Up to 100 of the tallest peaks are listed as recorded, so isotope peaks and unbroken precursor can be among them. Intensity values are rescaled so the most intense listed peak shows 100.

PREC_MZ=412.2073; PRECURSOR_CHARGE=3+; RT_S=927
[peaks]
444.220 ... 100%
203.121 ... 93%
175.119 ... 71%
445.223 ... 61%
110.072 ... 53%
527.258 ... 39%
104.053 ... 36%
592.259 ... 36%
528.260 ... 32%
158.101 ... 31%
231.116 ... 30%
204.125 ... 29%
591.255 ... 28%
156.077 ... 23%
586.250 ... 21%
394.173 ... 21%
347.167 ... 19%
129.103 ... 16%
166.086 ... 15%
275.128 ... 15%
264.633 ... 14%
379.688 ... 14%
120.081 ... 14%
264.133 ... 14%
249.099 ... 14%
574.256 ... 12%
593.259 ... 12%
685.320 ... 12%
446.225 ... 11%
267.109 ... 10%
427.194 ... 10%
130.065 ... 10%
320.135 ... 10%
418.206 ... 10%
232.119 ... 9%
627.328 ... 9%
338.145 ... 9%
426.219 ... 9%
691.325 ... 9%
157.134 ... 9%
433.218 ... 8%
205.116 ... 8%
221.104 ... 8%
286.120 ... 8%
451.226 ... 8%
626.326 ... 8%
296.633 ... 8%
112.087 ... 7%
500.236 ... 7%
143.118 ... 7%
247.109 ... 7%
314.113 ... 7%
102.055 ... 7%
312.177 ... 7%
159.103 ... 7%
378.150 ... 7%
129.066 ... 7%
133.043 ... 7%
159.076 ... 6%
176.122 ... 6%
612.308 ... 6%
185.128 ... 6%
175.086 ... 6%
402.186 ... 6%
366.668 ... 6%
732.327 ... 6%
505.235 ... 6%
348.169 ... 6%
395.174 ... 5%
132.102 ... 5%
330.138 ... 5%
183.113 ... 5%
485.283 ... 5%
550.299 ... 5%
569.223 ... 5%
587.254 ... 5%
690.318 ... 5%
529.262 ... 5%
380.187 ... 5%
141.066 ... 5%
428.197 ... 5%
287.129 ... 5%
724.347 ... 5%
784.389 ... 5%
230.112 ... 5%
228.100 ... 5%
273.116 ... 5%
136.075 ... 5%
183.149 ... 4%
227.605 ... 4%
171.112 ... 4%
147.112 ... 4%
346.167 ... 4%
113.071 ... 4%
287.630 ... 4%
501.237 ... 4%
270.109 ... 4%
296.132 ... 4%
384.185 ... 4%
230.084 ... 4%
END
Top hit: EHALVVC[Carbamidomethyl]NHR
Estimated confidence: 0.99
Modified residues: carbamidomethylation on C7 | Monoisotopic mass: 1233.6037 Da | Mass error: -2.9 ppm | Share of listed intensity explained: 21% | Neutral mass: 1233.600 Da
Interpreted peaks:
102.055,a1
110.072,immonium H
112.087,immonium R-NH3
133.043,immonium C(cam)
175.119,y1
176.122,y1 M+1
249.099,b2-H2O
267.109,b2
312.177,y2
320.135,b3-H2O
338.145,b3
384.185,y6-NH3^2
426.219,y3
433.218,b4-H2O
451.226,b4
550.299,b5
569.223,y4-NH3
586.250,y4
587.254,y4 M+1
685.320,y5
784.389,y6

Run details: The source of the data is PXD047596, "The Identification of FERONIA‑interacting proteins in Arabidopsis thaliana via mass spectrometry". The sample is from Arabidopsis thaliana. Enzyme used for proteolysis: trypsin. Measured on Q Exactive HF-X (HCD).